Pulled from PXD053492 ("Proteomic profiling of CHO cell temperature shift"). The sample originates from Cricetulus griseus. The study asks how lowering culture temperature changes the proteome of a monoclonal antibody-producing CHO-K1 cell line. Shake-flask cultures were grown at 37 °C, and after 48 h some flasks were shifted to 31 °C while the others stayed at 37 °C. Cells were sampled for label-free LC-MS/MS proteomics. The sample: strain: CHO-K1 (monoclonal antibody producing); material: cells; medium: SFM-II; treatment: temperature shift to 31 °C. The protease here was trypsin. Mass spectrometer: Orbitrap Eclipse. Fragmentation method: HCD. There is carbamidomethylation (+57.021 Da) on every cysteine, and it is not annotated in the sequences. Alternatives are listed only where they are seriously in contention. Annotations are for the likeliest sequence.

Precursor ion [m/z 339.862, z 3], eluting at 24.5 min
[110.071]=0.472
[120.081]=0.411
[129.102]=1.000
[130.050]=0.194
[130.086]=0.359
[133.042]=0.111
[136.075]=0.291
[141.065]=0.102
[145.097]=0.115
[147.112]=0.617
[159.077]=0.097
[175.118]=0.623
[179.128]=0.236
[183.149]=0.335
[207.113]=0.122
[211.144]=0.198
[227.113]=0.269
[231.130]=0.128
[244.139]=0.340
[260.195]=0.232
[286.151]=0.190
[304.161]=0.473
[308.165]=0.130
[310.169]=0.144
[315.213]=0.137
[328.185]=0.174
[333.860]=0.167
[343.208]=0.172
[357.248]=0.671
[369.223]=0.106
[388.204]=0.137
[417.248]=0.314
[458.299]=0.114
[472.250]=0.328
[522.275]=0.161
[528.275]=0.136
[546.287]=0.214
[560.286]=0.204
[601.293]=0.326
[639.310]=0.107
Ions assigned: 129.102: y1-H2O; 130.086: y1-NH3; 133.042: a1; 147.112: y1; 179.128: y3^2; 260.195: y2; 333.860: precursor-H2O^3; 357.248: y3; 388.204: b3; 458.299: y4; 560.286: b5
Sequence: CKVTATPLK (prob. 99%)
Mods: only the fixed ones; Calculated mass: 1016.5689 Da; Intensity explained: 36%; Cleavages seen: 5 of 8; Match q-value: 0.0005; Measured neutral mass: 1016.564 Da; Order not shown by the fragments: C1-V3, T4-A5
Likely also present: SRVEELER (3+), giving 175.118: y1; 244.139: b2; 304.161: y2; 343.208: b3; 417.248: y3; 472.250: b4; 546.287: y4; 601.293: b5